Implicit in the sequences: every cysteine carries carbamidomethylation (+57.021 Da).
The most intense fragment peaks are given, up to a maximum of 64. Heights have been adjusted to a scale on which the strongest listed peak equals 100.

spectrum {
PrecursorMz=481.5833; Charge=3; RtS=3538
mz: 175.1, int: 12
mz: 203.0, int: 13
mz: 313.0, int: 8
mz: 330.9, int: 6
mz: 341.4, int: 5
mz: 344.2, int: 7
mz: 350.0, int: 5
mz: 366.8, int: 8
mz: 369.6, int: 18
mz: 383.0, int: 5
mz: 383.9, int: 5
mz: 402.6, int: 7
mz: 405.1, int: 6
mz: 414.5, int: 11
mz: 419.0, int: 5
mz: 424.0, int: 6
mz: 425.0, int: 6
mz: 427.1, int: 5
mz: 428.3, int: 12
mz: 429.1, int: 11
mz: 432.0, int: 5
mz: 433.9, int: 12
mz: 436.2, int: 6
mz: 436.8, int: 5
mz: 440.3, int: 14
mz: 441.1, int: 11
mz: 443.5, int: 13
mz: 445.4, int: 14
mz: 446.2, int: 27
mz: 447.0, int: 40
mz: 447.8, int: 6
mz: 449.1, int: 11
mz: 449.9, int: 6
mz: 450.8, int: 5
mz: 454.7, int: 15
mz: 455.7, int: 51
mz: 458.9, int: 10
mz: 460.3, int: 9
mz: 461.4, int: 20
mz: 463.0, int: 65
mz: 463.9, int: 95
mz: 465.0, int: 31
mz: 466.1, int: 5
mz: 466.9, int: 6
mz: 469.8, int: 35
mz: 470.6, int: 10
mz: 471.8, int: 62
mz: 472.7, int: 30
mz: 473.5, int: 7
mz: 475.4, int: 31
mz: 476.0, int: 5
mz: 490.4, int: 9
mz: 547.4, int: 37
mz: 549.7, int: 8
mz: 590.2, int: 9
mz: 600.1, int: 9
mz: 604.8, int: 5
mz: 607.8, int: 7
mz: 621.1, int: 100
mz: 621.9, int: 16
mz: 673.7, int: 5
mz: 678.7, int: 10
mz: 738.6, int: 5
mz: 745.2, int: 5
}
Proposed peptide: SDFNLQGQLHVGK, secure
PTMs: none | Error: -2.3 ppm | Intensity explained: 39% | Cleavages seen: 8 of 12 | Observed mass: 1441.728 Da | Residues whose order the peaks leave open: Q8-L9, H10-K13
Assignments:
| m/z | ion |
|---|---|
| 175.1 | a2 |
| 203.0 | b2 |
| 341.4 | y6^2 |
| 350.0 | b3 |
| 369.6 | y7^2 |
| 414.5 | y11^3 |
| 433.9 | y8^2 |
| 440.3 | y4 |
| 446.2 | b4-H2O or b8^2 |
| 463.9 | b4 |
| 465.0 | b4+i |
| 490.4 | y9^2 |
| 547.4 | y10^2 |
| 621.1 | y11^2 |
| 678.7 | y12^2 |
| 738.6 | y7 |

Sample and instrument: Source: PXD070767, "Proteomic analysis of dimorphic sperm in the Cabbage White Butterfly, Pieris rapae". Species sampled: Pieris rapae rapae. The digesting enzyme was trypsin. Precursors were fragmented using CID; instrument: Orbitrap Fusion Lumos. Fragments were measured at unit resolution, so match them within 0.5 m/z.